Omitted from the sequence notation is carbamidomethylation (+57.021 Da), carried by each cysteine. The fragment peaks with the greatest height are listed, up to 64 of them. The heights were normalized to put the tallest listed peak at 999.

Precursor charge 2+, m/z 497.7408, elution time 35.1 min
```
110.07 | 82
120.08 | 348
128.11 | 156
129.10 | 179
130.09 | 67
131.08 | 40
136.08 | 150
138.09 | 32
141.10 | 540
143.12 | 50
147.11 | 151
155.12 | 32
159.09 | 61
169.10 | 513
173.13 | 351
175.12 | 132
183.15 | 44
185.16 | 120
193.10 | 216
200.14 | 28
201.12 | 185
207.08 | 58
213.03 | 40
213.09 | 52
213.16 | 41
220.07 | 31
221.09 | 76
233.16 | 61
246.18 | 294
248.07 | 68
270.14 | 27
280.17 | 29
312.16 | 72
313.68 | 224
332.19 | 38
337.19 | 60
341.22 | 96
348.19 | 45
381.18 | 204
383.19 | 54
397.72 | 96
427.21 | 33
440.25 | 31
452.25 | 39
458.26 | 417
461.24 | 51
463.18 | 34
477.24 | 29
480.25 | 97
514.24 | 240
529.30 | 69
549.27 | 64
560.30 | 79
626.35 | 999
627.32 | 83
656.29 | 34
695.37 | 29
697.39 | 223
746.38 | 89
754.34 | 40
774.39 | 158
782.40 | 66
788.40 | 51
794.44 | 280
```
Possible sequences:
1. GYFISHDR - 99%
Modified residues: none
Calculated mass: 993.4668 Da
Error: +0.2 ppm
Matched intensity: 18%
Backbone bonds with an ion: 5 of 7
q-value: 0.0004
From protein: Junctional adhesion molecule C (JAM3, A7YW22)
Position in protein: 262-269
Organism: Bos taurus
Observed mass: 993.467 Da
Annotated peaks: 110.07 -> imm. H | 120.08 -> imm. F | 136.08 -> imm. Y | 175.12 -> y1+ | 193.10 -> a2+ | 221.09 -> b2+ | 427.21 -> y3+ | 514.24 -> y4+ | 627.32 -> y5+ | 774.39 -> y6+

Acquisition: Origin (species): Bos taurus. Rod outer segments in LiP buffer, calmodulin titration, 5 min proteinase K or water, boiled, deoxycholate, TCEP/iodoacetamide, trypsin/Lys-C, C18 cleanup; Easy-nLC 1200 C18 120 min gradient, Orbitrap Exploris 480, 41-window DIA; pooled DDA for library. Sample conditions: material: rod outer segment membranes. Digestion of the proteins employed trypsin. Instrument: Orbitrap Exploris 480, HCD.